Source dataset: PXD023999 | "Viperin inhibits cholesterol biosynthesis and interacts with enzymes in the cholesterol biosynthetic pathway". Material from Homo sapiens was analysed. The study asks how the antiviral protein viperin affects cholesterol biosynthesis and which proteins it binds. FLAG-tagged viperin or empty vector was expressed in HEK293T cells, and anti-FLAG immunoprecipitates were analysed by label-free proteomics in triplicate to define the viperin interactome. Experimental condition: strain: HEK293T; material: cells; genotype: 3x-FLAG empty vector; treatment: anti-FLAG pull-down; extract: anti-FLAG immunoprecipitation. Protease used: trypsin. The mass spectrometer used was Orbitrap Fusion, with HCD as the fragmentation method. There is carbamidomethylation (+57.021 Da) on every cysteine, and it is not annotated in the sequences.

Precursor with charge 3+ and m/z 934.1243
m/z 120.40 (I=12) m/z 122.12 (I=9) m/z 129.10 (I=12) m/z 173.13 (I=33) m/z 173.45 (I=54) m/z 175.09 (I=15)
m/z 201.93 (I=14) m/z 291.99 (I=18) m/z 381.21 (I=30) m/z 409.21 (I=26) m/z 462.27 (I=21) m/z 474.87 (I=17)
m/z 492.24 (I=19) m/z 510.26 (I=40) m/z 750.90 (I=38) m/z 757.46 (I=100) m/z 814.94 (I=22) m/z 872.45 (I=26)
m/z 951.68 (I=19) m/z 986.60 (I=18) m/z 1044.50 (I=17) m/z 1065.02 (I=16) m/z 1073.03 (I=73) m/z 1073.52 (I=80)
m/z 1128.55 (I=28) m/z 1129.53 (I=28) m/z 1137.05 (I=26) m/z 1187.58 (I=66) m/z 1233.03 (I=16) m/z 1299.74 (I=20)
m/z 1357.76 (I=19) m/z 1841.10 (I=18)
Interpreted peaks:
y4: 462.27
y7: 757.46
y9: 986.60
y12: 1299.74
y15^2: 750.90
y16^2: 814.94
y17^2: 872.45
y20^2: 1044.50
y21^2: 1073.03
y22^2: 1137.05
y23^2: 1187.58
y22-NH3^2: 1128.55
b4-H2O: 409.21
b5-H2O: 510.26
Top candidate: EPSITQGNTEDQGSGPSETKPVVSISR
Confidence: very likely, 90%
Could also be: nothing close
Intensity explained: 55%
Cleavages seen: 11 of 26
Measured neutral mass: 2799.351 Da
Stretches of unproven order: E1-I4, N8-E10, G13-G15, P16-E18, T19-K20, P21-V23, S24-R27